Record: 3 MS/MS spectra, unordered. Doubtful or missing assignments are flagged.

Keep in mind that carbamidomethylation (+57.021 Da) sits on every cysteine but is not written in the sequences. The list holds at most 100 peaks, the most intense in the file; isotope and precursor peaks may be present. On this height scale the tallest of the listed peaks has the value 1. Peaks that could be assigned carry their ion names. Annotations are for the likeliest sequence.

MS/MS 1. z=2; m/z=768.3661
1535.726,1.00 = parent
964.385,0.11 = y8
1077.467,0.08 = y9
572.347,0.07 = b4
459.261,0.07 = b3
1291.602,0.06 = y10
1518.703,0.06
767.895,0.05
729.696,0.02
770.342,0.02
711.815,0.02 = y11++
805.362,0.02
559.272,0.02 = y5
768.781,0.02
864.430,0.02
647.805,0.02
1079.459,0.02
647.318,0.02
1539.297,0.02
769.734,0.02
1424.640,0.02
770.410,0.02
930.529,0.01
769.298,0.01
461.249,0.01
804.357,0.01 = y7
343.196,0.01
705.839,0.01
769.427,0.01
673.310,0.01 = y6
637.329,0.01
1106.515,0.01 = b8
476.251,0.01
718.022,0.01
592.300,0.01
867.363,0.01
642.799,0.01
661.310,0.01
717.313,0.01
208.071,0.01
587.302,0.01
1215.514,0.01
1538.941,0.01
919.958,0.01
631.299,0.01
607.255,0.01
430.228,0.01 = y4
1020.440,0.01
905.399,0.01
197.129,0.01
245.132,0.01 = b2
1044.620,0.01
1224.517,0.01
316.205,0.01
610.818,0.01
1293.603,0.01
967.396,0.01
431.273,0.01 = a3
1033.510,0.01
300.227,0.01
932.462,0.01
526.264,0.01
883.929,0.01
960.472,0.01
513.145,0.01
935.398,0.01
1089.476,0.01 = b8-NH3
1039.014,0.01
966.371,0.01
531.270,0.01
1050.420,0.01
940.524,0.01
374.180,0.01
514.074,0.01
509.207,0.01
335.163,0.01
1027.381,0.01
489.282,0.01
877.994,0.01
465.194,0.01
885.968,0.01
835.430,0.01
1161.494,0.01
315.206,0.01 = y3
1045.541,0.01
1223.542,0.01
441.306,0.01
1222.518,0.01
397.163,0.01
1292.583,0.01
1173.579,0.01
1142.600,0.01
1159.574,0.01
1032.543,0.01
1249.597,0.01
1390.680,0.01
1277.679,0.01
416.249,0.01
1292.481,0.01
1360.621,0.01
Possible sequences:
#1 LMK(hib)ICMNEDPAK (high)
Chemical formula: C64H110N16O21S3
Monoisotopic mass: 1534.7194 Da
Error: -1.1 ppm
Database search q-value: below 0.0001
Observed mass: 1534.718 Da
Order not fixed by the main ion series: P10-K12

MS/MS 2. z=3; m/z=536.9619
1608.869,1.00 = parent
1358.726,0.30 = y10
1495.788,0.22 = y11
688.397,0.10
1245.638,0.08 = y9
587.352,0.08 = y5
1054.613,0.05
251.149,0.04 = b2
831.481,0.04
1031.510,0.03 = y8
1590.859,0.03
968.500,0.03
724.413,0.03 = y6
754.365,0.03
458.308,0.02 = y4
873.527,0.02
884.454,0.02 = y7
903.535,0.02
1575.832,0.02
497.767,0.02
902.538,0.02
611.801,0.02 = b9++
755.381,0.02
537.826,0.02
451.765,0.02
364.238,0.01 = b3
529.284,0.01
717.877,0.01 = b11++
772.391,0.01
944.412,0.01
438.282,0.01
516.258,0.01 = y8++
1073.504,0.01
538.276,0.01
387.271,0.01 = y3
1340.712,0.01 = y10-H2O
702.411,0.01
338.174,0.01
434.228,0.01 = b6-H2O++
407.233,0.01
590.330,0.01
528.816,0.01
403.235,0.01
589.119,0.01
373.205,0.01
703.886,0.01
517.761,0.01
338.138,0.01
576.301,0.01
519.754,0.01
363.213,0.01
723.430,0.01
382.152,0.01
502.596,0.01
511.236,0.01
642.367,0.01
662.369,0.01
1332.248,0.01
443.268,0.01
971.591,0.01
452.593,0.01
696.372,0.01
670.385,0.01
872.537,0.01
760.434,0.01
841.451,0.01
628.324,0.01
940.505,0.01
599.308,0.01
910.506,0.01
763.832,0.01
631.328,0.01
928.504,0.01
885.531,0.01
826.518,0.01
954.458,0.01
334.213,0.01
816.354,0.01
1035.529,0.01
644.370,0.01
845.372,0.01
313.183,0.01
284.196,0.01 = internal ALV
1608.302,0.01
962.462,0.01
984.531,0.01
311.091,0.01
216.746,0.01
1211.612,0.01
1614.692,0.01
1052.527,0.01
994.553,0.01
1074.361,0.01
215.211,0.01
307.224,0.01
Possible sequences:
#1 LHLK(hib)FCHEALVR (high)
Chemical formula: C73H117N21O18S
Monoisotopic mass: 1607.8606 Da
Error: +2.0 ppm
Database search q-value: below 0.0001
Observed mass: 1607.864 Da
Order not fixed by the main ion series: L10-V11

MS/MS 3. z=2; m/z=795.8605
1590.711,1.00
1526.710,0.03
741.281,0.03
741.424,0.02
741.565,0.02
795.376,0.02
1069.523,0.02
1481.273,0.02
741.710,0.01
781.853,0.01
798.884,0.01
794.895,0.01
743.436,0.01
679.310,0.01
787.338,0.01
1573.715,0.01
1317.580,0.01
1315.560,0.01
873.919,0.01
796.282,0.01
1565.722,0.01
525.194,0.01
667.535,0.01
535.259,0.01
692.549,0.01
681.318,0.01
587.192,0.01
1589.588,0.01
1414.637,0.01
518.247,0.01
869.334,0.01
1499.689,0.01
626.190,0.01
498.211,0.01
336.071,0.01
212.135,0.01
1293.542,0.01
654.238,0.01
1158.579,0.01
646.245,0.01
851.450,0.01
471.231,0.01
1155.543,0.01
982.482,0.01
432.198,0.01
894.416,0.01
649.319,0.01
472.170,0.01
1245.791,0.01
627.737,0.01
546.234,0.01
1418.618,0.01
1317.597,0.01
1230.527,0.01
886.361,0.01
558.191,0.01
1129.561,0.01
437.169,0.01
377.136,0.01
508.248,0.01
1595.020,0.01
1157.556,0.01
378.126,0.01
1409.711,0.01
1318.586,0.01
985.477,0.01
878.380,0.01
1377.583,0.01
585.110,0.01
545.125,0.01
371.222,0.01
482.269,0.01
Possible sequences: unidentified
Observed mass: 1589.706 Da

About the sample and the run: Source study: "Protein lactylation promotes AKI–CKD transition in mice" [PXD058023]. Organism(s): Mus musculus. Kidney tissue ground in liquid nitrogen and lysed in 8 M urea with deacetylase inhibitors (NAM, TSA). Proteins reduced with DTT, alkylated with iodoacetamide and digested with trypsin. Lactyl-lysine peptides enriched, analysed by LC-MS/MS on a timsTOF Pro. Digestion was done with trypsin. Recorded on timsTOF Pro. The peak lists were processed by MaxQuant, which moves fragments of known charge to their 1+ m/z.